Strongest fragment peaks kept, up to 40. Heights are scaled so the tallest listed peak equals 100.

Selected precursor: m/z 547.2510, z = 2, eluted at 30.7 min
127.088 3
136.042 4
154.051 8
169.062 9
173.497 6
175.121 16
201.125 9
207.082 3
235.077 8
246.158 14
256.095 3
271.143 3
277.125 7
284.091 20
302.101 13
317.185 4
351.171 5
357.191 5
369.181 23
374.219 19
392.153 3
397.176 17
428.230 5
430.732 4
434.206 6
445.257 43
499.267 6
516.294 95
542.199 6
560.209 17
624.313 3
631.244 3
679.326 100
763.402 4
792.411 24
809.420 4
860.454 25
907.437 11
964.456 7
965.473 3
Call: EGDLM(+31.99)AAQAR - good, 90%
Mods: dioxidation on M5 | Chemical formula: C42H72N14O18S | Calculated monoisotopic mass: 1092.4870 Da | Mass error: +0.4 ppm | Backbone bonds with an ion: 9 of 9 | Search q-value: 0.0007 | Observed mass: 1092.487 Da | Stretches of unproven order: none
Peak labels: y6 679.326, y5 516.294, y4 445.257, y7 792.411, b3-H2O 284.091, y3 374.219, b4-H2O 397.176, b5-H2O 560.209, y1 175.121, y2 246.158, b3 302.101, y8 907.437, b2-H2O 169.062, int. M(+31.99)A 235.077, int. LM(+31.99) 277.125, y9 964.456, y5-NH3 499.267, y3-NH3 357.191, y4-NH3 428.230, int. DLM(+31.99) 392.153, int. M(+31.99)A-CO 207.082, int. AAQ 271.143, b6-H2O 631.244

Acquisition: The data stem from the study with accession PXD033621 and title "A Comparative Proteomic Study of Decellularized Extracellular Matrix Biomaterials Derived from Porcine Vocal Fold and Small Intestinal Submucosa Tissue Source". Sample species: Sus scrofa. Experimental condition: material: small intestinal submucosa; treatment: decellularized (commercial). The peptides come from proteins digested with trypsin. Analysis was carried out on Orbitrap Fusion.